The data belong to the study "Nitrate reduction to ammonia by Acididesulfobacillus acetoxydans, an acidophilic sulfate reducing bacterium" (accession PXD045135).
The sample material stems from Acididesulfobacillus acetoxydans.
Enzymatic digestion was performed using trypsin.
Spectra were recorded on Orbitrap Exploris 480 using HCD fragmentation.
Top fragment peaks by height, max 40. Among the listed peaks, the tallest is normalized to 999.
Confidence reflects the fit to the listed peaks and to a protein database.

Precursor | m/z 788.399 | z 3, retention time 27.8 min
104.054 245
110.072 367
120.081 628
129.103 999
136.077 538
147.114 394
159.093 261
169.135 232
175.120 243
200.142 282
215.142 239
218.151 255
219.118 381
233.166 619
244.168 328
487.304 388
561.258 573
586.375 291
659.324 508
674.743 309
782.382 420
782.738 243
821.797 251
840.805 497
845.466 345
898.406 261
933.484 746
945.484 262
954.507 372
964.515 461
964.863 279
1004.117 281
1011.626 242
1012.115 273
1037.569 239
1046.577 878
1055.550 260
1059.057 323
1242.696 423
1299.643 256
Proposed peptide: M[Oxidation]VNIAMHGHNPVLSEMVVAAAR, probable, 90%
Mods: oxidation on M1 | Molecular formula: C100H167N31O29S3 | Bond coverage: 8 of 21 | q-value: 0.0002 | Protein's organism: Acididesulfobacillus acetoxydans | Measured neutral mass: 2362.175 Da | Stretches of unproven order: M1-V2, N3-I4, A5-N10, P11-V12, S14-M16, V18-A21
Matched peaks: 104.054 [M immonium], 110.072 [H immonium], 175.120 [y1], 219.118 [a2], 487.304 [y5], 561.258 [b10^2], 586.375 [y6], 659.324 [b12^2], 782.738 [p-NH3^3], 933.484 [y9], 945.484 [y18^2], 1046.577 [y10], 1059.057 [y20^2], 1242.696 [y12]